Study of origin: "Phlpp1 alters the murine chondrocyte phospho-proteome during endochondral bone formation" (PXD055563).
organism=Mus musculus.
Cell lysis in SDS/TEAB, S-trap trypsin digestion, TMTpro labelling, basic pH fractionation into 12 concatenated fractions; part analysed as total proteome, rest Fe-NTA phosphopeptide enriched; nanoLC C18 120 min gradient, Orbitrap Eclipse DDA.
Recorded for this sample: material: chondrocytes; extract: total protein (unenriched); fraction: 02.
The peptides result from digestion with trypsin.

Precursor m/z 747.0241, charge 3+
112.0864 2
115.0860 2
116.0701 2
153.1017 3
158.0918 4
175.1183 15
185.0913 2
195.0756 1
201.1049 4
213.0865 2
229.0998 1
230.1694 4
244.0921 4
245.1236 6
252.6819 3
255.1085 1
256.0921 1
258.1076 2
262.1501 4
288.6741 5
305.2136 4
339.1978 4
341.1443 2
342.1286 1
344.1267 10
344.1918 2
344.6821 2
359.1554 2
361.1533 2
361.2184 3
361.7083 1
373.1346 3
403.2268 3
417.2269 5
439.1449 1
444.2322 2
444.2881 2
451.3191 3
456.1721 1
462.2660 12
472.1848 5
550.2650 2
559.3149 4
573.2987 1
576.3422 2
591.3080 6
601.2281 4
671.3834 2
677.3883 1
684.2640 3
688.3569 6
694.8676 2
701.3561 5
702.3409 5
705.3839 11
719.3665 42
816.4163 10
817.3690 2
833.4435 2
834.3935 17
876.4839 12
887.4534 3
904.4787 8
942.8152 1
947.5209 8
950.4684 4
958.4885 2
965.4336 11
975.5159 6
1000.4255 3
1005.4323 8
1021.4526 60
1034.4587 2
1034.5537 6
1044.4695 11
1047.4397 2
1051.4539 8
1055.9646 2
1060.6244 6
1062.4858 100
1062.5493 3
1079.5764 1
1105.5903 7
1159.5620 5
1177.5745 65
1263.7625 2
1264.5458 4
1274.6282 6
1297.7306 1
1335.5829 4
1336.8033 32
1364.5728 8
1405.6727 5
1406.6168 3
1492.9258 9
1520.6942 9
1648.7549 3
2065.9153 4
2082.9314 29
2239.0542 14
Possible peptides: {"(tmtpro)-RDEQAASDPMDQETVSR": "99%"}
Elemental formula: C83[13C]7H148N26[15N]2O36S; Theoretical neutral mass: 2238.0507 Da; Mass error: -0.1 ppm; Intensity explained: 68%; Bonds covered: 15 of 16; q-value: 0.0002; Observed mass: 2238.050 Da
Interpreted peaks:
175.1183: y1
262.1501: y2
361.2184: y3
462.2660: y4
591.3080: y5
719.3665: y6
834.3935: y7
965.4336: y8
1062.4858: y9
1264.5458: y11
1335.5829: y12
1406.6168: y13
576.3422: b2
288.6741: b2(2+)
705.3839: b3
833.4435: b4
417.2269: b4(2+)
904.4787: b5
975.5159: b6
1062.5493: b7
1177.5745: b8
1274.6282: b9
1405.6727: b10
1520.6942: b11
1648.7549: b12
158.0918: y1-17
245.1236: y2-17
344.1918: y3-17
573.2987: y5-18
701.3561: y6-18
702.3409: y6-17
817.3690: y7-17
1044.4695: y9-18
559.3149: b2-17
688.3569: b3-17
344.6821: b3-17(2+)
816.4163: b4-17
887.4534: b5-17
444.2322: b5-17(2+)
958.4885: b6-17
1159.5620: b8-18
677.3883: a3
876.4839: a5
947.5209: a6
1034.5537: a7
2239.0542: p
185.0913: internal DP-28
201.1049: internal PM-28
213.0865: internal DP
229.0998: internal PM
244.0921: internal DQ
258.1076: internal EQ
341.1443: internal QET-18
344.1267: internal DPM
359.1554: internal QET
373.1346: internal DEQ
472.1848: internal PMDQ
601.2281: internal PMDQE
112.0864: immonium R-17
305.2136: cleaved tag